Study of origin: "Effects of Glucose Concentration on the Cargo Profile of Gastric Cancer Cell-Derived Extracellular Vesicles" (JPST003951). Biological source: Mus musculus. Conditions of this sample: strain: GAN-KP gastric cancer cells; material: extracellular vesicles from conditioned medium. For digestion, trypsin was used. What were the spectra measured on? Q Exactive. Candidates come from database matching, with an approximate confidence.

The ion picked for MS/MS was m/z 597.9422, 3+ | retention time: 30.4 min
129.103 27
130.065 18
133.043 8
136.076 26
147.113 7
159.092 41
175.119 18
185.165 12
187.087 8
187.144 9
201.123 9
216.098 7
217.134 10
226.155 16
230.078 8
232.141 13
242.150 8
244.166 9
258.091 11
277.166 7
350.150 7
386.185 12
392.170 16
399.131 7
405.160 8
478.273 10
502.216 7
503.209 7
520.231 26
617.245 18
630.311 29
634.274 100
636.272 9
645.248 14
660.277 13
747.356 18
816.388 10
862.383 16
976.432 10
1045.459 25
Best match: KPC[Carbamidomethyl]PFWNDINQC[Carbamidomethyl]GR 99%
PTMs: carbamidomethylation on C3 and carbamidomethylation on C12
Precursor mass error: +3.7 ppm
Matched intensity: 68%
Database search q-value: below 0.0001
Protein match: ERO1-like protein alpha (Ero1a, Q8R180)
Peak identities:
133.043,Imm-C(cam)
159.092,Imm-W
175.119,y1
226.155,b2
230.078,internal ND
232.141,y2
258.091,internal PC[Carbamidomethyl]
386.185,b3
392.170,y3
405.160,internal C[Carbamidomethyl]PF
502.216,y4-H2O
503.209,y4-NH3
520.231,y4
617.245,y5-NH3
630.311,b5
634.274,y5
660.277,internal PFWND
747.356,y6
816.388,b6
862.383,y7
976.432,y8
1045.459,b8